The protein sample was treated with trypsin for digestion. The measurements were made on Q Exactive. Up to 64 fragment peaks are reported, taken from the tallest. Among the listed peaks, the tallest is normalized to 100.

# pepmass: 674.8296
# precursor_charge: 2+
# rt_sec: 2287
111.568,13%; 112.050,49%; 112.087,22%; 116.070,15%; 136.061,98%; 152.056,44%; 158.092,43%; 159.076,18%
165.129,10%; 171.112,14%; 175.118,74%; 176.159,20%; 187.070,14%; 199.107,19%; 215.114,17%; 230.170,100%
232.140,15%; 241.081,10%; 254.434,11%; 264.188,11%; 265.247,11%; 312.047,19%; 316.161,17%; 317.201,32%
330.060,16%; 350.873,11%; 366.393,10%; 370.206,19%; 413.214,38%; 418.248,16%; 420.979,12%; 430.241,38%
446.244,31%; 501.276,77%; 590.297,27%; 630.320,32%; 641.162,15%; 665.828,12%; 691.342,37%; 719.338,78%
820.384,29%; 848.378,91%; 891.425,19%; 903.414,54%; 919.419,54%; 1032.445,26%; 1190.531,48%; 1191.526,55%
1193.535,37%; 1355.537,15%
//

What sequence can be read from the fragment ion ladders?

Taking the precursor at m/z 674.8296 with its charge of 2+, we get a neutral mass of 1347.645 Da.

y ladder, read from the C-terminal end, beginning with water plus a proton (19.018):
y1 175.118: +156.100 = R
y2 232.140: +57.022 = G
y4 430.241: +198.101 = a gap that fits P + T (order open)
y5 501.276: +71.035 = A
y6 630.320: +129.044 = E
y 903.414: +273.094 = a gap that fits S + W (order open)
From the final y ion to the full peptide (MH+): 445.24 = a gap that fits D + T, or E + S, after taking off the terminal +229.16 (order open)

b series, read from the N-terminus, beginning at a proton (1.007):
b1 317.201: +316.194 = S with the terminal +229.16
b2 446.244: +129.043 = E
b4 590.297: +144.053 = a gap that fits G + S (order open)
b5 719.338: +129.041 = E
b6 848.378: +129.040 = E
b7 919.419: +71.041 = A

Together the steps give [TMT6plex]-SE[gap 144.053]EEA[gap 198.101]GR, with each open stretch written as its mass.

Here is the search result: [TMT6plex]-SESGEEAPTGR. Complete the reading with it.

Gap 144.053 -> SG (144.053)
Gap 198.101 -> PT (198.100)
Its calculated mass is 1347.647 Da, and the precursor gives 1347.645.

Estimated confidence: 0.99
Peak labels: 112.087 -> imm R-NH3, 158.092 -> y1-NH3+, 159.076 -> int. TG, 171.112 -> int. PT-CO, 175.118 -> y1+, 187.070 -> int. GE, 199.107 -> int. PT, 215.114 -> y2-NH3+, 230.170 -> cleaved tag, 232.140 -> y2+, 316.161 -> y3-NH3+, 317.201 -> b1+, 413.214 -> y4-NH3+, 418.248 -> a2+, 430.241 -> y4+, 446.244 -> b2+, 501.276 -> y5+, 590.297 -> b4+, 630.320 -> y6+, 665.828 -> prec-H2O++, 691.342 -> a5+, 719.338 -> b5+, 820.384 -> a6+, 848.378 -> b6+, 891.425 -> a7+, 903.414 -> y9+, 919.419 -> b7+